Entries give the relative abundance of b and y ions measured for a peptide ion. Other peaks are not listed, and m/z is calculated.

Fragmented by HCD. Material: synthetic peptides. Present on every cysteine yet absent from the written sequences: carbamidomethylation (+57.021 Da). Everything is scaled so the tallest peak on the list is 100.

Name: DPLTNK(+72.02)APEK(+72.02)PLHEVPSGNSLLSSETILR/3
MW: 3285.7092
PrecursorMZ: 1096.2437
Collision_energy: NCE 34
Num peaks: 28
175.119 20 y1
213.087 22 b2
288.203 4 y2
326.171 19 b3
427.219 38 b4
502.335 6 y4
541.262 9 b5
718.409 3 y6
737.399 6 y14^2
741.378 19 b6
805.441 12 y7
812.415 18 b7
918.525 12 y8
919.984 5 y17^2
1025.052 16 y19^2
1118.642 5 y10
1125.110 5 y20^2
1238.158 40 y22^2
1273.677 19 y23^2
1289.706 6 y12
1373.735 4 y24^2
1376.738 6 y13
1430.756 10 y25^2
1473.791 100 y14
1481.280 5 y26^2
1572.859 21 y15
1701.902 15 y16
1838.961 8 y17

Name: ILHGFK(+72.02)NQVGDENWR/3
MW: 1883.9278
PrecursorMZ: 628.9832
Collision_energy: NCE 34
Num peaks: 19
175.119 14 y1
227.175 2 b2
361.198 3 y2
364.234 9 b3
384.724 4 b6^2
421.256 4 b4
441.745 12 b7^2
475.241 9 y3
505.775 8 b8^2
568.324 8 b5
604.284 21 y4
719.311 10 y5
768.440 16 b6
776.332 100 y6
875.401 25 y7
882.483 11 b7
1003.459 2 y8
1010.542 13 b8
1117.502 2 y9

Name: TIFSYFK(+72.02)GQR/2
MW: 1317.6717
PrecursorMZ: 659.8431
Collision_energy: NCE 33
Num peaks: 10
175.119 23 y1
215.139 39 b2
360.199 17 y3
435.727 3 y6^2
552.777 2 y8^2
560.315 17 y4
707.383 26 y5
870.447 28 y6
957.479 50 y7
1104.547 100 y8

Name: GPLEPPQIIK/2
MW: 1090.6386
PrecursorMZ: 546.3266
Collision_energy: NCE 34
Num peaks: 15
147.113 9 y1
155.081 48 b2
260.197 3 y2
268.166 20 b3
348.226 4 y6^2
373.281 3 y3
397.208 9 b4
494.261 1 b5
501.340 3 y4
598.392 12 y5
695.445 100 y6
719.372 3 b7
824.488 11 y7
832.456 35 b8
937.572 11 y8

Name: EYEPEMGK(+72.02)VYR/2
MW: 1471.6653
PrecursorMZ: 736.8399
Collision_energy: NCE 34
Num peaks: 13
175.119 12 y1
293.113 13 b2
338.182 9 y2
413.218 2 y6^2
422.156 2 b3
437.251 9 y3
526.266 19 y8^2
637.367 4 y4
694.388 31 y5
825.429 38 y6
954.471 21 y7
1051.524 100 y8
1180.567 11 y9

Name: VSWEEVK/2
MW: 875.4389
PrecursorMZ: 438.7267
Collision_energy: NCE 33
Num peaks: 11
147.113 32 y1
187.108 27 b2
246.181 49 y2
373.187 2 b3
375.224 15 y3
389.193 2 y6^2
502.230 22 b4
504.266 39 y4
631.272 6 b5
690.346 57 y5
777.378 100 y6

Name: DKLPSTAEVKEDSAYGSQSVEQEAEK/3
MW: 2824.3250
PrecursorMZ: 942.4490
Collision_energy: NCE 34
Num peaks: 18
147.113 25 y1
244.129 30 b2
276.155 12 y2
347.193 32 y3
357.213 39 b3
454.266 7 b4
476.235 26 y4
541.298 6 b5
604.294 33 y5
642.346 8 b6
733.336 67 y6
832.405 36 y7
919.437 86 y8
1047.495 25 y9
1134.527 28 y10
1191.549 100 y11
1354.612 43 y12
1512.681 6 y14

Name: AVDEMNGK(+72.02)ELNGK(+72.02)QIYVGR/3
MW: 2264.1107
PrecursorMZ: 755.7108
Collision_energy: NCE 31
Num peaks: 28
171.113 45 b2
175.119 39 y1
232.140 100 y2
247.640 4 y4^2
286.140 21 b3
304.182 4 y5^2
331.209 53 y3
415.182 40 b4
459.205 1 b8^2
468.269 4 y7^2
494.272 92 y4
496.780 1 y8^2
546.223 19 b5
607.356 57 y5
610.343 6 y10^2
660.266 8 b6
717.287 4 b7
735.415 99 y6
886.430 5 b15^2
917.403 9 b8
992.552 34 y8
1017.496 3 b17^2
1046.446 17 b9
1106.595 24 y9
1219.679 5 y10
1273.573 3 b11
1330.594 4 b12
1348.722 6 y11

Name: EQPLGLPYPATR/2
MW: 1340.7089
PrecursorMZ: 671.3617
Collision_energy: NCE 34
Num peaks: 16
175.119 19 y1
258.108 13 b2
276.167 1 y2
352.690 3 y6^2
355.161 2 b3
444.257 8 y4
468.245 1 b4
525.267 2 b5
542.811 6 y10^2
607.320 3 y5
638.351 2 b6
704.373 100 y6
817.457 7 y7
874.478 46 y8
987.562 10 y9
1084.615 54 y10

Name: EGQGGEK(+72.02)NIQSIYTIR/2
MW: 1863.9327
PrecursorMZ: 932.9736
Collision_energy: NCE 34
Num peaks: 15
175.119 92 y1
187.071 16 b2
288.203 17 y2
315.130 12 b3
389.251 44 y3
552.314 59 y4
665.398 15 y5
752.430 71 y6
880.489 100 y7
993.573 58 y8
1107.616 98 y9
1307.732 54 y10
1436.774 13 y11
1493.796 19 y12
1550.817 33 y13